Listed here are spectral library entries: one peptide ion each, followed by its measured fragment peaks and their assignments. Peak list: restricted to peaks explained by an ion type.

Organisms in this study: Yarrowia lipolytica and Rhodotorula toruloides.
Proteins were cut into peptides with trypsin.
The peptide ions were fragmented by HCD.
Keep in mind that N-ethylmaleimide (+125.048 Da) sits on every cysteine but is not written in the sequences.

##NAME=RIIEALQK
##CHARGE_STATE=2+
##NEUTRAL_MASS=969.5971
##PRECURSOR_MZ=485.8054
m/e       Abund [%] Ion
129.1020  33        y1-H2O+
130.0860  17        y1-NH3+
147.1125  34        y1+
242.1501  4         int. LQ
257.1607  13        y2-H2O+
258.1450  25        y2-NH3+
270.1915  2         b2+
275.1718  12        y2+
292.1826  4         b5++
348.7251  7         b6++
388.2571  4         y3+
459.2922  8         y4+
477.2932  49        parent-NH3++
512.3194  24        b4+
555.3621  5         a5+
583.3565  62        b5+
588.3361  3         y5+
668.4455  27        a6+
696.4408  100       b6+
796.5038  13        a7+
807.4702  2         b7-NH3+
824.4983  65        b7+
Confidence: 0.99